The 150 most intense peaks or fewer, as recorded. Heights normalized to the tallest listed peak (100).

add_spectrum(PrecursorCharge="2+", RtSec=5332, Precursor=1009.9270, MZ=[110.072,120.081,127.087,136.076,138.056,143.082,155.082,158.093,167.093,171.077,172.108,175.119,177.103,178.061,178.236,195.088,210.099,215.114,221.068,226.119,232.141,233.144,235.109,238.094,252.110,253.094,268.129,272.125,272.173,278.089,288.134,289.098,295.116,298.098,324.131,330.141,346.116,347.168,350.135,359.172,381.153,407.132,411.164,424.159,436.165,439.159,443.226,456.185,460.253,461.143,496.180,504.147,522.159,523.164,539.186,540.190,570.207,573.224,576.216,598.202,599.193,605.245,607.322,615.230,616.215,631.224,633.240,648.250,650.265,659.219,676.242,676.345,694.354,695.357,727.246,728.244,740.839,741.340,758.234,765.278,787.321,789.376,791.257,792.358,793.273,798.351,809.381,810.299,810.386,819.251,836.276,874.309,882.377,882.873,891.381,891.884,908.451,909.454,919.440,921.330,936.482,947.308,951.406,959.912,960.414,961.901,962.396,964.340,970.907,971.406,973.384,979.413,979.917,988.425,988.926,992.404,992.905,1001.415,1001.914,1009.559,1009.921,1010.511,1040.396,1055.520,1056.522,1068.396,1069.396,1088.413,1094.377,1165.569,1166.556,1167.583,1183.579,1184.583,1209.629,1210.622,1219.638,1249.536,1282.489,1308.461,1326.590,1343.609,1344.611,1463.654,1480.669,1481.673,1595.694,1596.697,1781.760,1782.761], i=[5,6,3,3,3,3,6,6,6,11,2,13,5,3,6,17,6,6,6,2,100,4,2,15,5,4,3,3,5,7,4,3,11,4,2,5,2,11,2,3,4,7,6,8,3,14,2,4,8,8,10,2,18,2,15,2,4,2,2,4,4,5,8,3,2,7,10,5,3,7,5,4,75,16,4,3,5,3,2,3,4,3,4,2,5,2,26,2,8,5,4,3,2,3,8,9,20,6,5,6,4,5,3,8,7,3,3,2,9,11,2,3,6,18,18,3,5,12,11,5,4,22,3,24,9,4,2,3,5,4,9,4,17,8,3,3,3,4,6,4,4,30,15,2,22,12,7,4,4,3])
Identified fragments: y2 = 232.141, y6 = 694.354, y11 = 1343.609, y7 = 809.381, y9 = 1055.520, y12 = 1480.669, y8 = 908.451, y10 = 1183.579, HG internal = 195.088, y6 13C = 695.357, b2 = 238.094, y11 13C = 1344.611, b5 = 539.186, HGED internal = 439.159, y1 = 175.119, y12 13C = 1481.673, parent-NH3++ = 1001.415, parent-NH3++ 13C = 1001.914, y3 = 347.168, b3 = 295.116, y10-NH3 = 1166.556, y15++ 13C = 891.884, y9 13C = 1056.522, y10 13C = 1184.583, b4 = 424.159, y15++ = 891.381, y4 = 460.253, y16++ = 959.912, y5 = 607.322, y7 13C = 810.386, y13 = 1595.694, y16++ 13C = 960.414, HG-CO internal = 167.093, y8 13C = 909.454, a2 = 210.099, y1-NH3 = 158.093, Imm-F = 120.081, y2-NH3 = 215.114, b8-NH3 = 947.308, y12++ = 740.839, b6 = 676.242, a6 = 648.250, y3-NH3 = 330.141, Imm-H = 110.072, b9-NH3 = 1094.377, y11-NH3 = 1326.590, y2 13C = 233.144, y13 13C = 1596.697, b7 = 836.276, y6-H2O = 676.345, y10-H2O = 1165.569, y15 = 1781.760, HC(+57.02) internal = 298.098, DH internal = 253.094, parent++ = 1009.921, y12++ 13C = 741.340, y15 13C = 1782.761, C(+57.02)QF internal = 436.165, C(+57.02)Q internal = 289.098, y16-NH3++ = 951.406, y15-NH3++ = 882.873, SF internal = 235.109, HC(+57.02)QF internal = 573.224, HGE internal = 324.131, y12-NH3 = 1463.654, y7-NH3 = 792.358, y15-H2O++ = 882.377, b5 13C = 540.190, DSF internal = 350.135, b8 = 964.340, y4-NH3 = 443.226, y13++ = 798.351
Sequence: (+43.01)-GHGEDHC(+57.02)QFVDSFLDGR
Certainty: 90%
Mods: carbamylation on the N-terminus and carbamidomethylation on C7; Chemical formula: C84H119N27O30S; Monoisotopic mass: 2017.8337 Da; Precursor mass error: +2.9 ppm; Intensity explained: 65%; Protein: Target of Nesh-SH3 (ABI3BP, Q7Z7G0); Residues: 1000-1016; Observed mass: 2017.839 Da; Stretches of unproven order: none

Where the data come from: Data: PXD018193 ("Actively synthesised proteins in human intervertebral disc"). The sample was sourced from Homo sapiens. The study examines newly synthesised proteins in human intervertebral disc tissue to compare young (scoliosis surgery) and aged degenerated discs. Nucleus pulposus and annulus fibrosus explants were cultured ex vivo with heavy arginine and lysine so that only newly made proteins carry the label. Sample details: material: annulus fibrosus; clinical group: adolescent idiopathic scoliosis (young, non-degenerated); treatment: ex vivo explant culture with heavy arginine and lysine in hypoxia (1% oxygen); time: 7 days; medium: arginine- and lysine-free alpha-MEM with 10% dialysed FBS, Arg6 and Lys4. Peptides were generated by digestion with trypsin. Peptides were fragmented with HCD and the spectra were recorded on Orbitrap Fusion Lumos.